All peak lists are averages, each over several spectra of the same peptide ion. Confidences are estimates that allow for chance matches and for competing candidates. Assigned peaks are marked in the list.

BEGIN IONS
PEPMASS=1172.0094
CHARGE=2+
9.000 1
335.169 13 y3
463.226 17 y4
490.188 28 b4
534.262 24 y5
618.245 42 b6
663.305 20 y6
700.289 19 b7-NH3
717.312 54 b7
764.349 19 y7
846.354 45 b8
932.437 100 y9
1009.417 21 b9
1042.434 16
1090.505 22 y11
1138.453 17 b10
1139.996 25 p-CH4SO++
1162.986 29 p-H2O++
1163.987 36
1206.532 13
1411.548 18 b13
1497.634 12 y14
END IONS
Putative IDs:
1. M(ox)LNDGAVEYEDGTPATEAQMGK (99%)
Chemical formula: C96H151N25O39S2 | Calculated mass: 2342.0042 Da | Cleavages seen: 13 of 21 | Order not fixed by the main ion series: M1-D4, G5-A6, G12-T13, P14-A15, M20-K22

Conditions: The sample under study is from Zea mays. The method of fragmentation was CID.